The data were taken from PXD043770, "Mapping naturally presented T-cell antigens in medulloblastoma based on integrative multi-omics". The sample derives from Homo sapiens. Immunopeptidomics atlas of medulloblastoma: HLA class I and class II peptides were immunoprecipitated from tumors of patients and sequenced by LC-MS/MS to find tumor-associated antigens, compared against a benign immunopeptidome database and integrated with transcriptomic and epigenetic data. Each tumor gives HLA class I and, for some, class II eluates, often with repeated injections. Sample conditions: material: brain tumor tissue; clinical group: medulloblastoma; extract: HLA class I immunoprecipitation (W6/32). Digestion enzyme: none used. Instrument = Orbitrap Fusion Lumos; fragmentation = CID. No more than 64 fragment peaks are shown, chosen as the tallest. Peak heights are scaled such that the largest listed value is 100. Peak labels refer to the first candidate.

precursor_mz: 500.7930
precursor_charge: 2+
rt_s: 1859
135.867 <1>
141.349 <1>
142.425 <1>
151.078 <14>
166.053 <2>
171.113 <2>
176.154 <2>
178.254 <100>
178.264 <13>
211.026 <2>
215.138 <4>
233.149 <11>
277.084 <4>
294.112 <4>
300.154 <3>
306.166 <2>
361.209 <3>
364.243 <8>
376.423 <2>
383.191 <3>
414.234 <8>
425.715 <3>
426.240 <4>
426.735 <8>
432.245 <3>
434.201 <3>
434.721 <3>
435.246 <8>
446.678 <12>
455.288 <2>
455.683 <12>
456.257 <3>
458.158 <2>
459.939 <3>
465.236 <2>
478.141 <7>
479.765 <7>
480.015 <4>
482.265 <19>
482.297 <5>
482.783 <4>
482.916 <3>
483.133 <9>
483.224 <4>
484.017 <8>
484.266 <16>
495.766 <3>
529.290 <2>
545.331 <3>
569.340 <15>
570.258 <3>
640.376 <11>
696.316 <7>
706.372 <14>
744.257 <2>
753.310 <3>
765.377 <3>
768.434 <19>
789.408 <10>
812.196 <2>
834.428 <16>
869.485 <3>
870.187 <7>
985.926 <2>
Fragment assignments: 215.138 y_2-H2O; 233.149 y_2; 361.209 y_3; 414.234 y_4-H2O; 426.240 b_8-H2O++; 426.735 b_8-NH3++; 432.245 y_4; 435.246 b_8++; 456.257 b_4; 545.331 y_5; 569.340 b_5; 640.376 b_6; 768.434 b_7; 869.485 b_8
Possible peptides: {"KQAQLAQTL": 0.99}
Chemical formula: C43H77N13O14; Calculated monoisotopic mass: 999.5713 Da; Explained intensity: 22%; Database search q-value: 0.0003; Species: Homo sapiens; Observed mass: 999.571 Da; Residues the ladder does not order: K1-Q4